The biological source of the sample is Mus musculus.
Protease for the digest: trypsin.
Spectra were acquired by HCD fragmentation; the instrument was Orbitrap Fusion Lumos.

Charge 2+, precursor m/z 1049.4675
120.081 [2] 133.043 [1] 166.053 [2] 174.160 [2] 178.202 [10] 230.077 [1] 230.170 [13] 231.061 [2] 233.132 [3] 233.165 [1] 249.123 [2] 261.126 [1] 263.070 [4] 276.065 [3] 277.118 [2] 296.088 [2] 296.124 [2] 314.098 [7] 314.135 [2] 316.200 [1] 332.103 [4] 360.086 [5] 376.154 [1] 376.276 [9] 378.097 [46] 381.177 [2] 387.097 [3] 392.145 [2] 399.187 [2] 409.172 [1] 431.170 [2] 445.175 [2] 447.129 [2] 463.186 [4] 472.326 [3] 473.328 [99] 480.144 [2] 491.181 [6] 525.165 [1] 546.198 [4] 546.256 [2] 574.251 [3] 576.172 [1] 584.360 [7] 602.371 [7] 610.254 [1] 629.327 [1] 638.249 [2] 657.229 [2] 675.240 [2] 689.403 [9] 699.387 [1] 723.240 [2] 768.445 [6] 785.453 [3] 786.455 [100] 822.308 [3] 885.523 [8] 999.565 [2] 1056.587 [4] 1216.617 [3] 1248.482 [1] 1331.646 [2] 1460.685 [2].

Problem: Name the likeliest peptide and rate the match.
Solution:
- DDM[+15.9949]IFEDC[+57.0215]GNVPSEPK[+229.1629]: secure, 99%

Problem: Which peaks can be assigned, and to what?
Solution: 120.081 is immonium F; 133.043 is immonium C(cam); 230.170 is whole tag; 231.061 is b2; 233.132 is internal M[+15.9949]I-CO; 249.123 is internal FE-CO; 261.126 is internal M[+15.9949]I; 263.070 is internal DM[+15.9949]; 276.065 is internal DC[+57.0215]; 277.118 is internal FE; 296.124 is internal PSE-H2O; 314.098 is b3-CH4SO; 314.135 is internal PSE; 332.103 is internal C[+57.0215]GN; 360.086 is b3-H2O; 376.154 is internal DM[+15.9949]I; 376.276 is y1; 378.097 is b3; 392.145 is internal FED; 431.170 is internal C[+57.0215]GNV; 447.129 is internal DC[+57.0215]GN; 463.186 is a4; 473.328 is y2; 491.181 is b4; 574.251 is b5-CH4SO; 584.360 is y3-H2O; 602.371 is y3; 610.254 is a5; 638.249 is b5; 689.403 is y4; 768.445 is y5-H2O; 786.455 is y5; 885.523 is y6; 999.565 is y7; 1056.587 is y8; 1216.617 is y9; 1248.482 is b11-CH4SO; 1331.646 is y10; 1460.685 is y11

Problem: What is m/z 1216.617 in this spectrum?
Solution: Identity of m/z 1216.617: y9 - the last 9 residues (CGNVPSEPK), charge 1+.

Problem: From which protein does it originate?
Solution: Sodium/potassium-transporting ATPase subunit beta-1 (Atp1b1, P14094), residues 119 to 134.